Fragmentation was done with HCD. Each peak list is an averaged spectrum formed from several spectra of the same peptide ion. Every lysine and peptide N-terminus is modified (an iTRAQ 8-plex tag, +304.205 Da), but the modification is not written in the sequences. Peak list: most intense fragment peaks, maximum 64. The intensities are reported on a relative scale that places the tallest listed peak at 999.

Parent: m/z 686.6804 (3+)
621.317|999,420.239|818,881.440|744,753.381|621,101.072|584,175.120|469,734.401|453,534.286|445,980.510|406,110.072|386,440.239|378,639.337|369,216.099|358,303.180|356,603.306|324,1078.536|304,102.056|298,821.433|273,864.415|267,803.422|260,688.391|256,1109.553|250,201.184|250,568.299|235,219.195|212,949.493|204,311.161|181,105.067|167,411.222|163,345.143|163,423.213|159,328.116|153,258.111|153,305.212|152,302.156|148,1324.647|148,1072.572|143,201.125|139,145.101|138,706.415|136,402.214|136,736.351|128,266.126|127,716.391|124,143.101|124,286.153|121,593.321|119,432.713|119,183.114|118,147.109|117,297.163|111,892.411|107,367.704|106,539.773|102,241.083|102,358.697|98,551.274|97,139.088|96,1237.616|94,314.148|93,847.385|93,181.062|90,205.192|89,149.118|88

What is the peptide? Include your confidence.
1) N[Deamidated]NSLSQEVQNAQHQR: fairly confident, 95%

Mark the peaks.
imm(Q) (101.072), imm(E) (102.056), imm(H) (110.072), y1 (175.120), internal SL-H2O (183.114), internal SL (201.125), internal SQ (216.099), internal QE (258.111), internal QH (266.126), y2-NH3 (286.153), y2 (303.180), cleaved tag (305.212), internal QNA (314.148), internal SQE (345.143), b1 (420.239), y3-NH3 (423.213), y7-NH3++ (432.713), y3 (440.239), b2 (534.286), y4-NH3 (551.274), y4 (568.299), a3 (593.321), b3-H2O (603.306), b3 (621.317), y5 (639.337), a4 (706.415), b4-H2O (716.391), b4 (734.401), y6-NH3 (736.351), y6 (753.381), b5-H2O (803.422), b5 (821.433), y7-NH3 (864.415), y7 (881.440), b6 (949.493), y8 (980.510), b7 (1078.536), y9 (1109.553), y10 (1237.616), y11 (1324.647)

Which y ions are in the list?
y1, y2, y3, y4, y5, y6, y7, y8, y9, y10 and y11.

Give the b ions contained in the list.
b1, b2, b3, b4, b5, b6 and b7.